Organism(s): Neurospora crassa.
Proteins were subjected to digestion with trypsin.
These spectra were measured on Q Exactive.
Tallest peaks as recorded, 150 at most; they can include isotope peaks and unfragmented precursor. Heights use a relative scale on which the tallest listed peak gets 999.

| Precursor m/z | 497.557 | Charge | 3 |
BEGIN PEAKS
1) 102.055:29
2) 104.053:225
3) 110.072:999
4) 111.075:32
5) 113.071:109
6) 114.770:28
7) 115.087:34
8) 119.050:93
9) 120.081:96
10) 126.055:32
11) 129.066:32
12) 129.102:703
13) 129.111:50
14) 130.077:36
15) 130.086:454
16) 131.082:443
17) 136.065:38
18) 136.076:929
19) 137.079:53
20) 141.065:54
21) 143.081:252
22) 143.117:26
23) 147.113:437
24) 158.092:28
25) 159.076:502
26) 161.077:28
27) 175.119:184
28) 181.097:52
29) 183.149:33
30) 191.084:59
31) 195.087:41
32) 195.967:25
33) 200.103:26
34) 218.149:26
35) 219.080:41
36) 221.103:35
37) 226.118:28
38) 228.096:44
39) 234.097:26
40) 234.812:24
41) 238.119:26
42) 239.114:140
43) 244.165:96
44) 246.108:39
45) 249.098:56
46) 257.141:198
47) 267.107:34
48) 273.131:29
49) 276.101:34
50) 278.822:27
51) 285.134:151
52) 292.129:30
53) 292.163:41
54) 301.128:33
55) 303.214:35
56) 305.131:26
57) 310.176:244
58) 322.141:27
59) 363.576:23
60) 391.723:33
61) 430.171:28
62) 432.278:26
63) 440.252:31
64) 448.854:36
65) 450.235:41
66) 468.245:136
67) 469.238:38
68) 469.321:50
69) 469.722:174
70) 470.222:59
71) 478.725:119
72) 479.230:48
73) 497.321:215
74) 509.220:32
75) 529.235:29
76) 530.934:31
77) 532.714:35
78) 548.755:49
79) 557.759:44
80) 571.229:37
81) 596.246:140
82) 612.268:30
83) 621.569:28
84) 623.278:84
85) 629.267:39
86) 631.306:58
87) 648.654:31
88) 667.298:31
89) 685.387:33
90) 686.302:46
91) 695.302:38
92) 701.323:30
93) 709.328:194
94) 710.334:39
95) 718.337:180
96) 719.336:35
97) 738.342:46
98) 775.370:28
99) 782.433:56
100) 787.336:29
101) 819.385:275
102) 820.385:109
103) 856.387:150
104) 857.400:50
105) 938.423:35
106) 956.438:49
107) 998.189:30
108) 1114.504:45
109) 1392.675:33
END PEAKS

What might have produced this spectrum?
TGSMGTHTSYGTYK [very high, 99%]

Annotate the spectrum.
104.05: immonium M
110.07: immonium H
111.08: immonium H isotope
129.10: y_1-18
130.09: y_1-17
131.08: a_2
136.08: immonium Y
137.08: immonium Y isotope
141.07: b_2-18
147.11: y_1
159.08: b_2
191.08: int SM-28
219.08: int SM
221.10: int TH-18
228.10: b_3-18
239.11: int TH
246.11: b_3
276.10: int GSM
292.16: y_2-18
310.18: y_2
322.14: int YGT
450.24: y_4-18
468.25: y_4
469.72: y_8-18^2+
470.22: y_8-18^2+ isotope
478.73: y_8^2+
479.23: y_8^2+ isotope
548.76: y_10-18^2+
557.76: y_10^2+
623.28: y_11^2+
631.31: y_5
686.30: y_13-18^2+
695.30: y_13^2+
718.34: y_6
719.34: y_6 isotope
819.39: y_7
820.39: y_7 isotope
938.42: y_8-18
956.44: y_8
1114.50: y_10

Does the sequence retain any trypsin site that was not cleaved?
Missed sites: 0.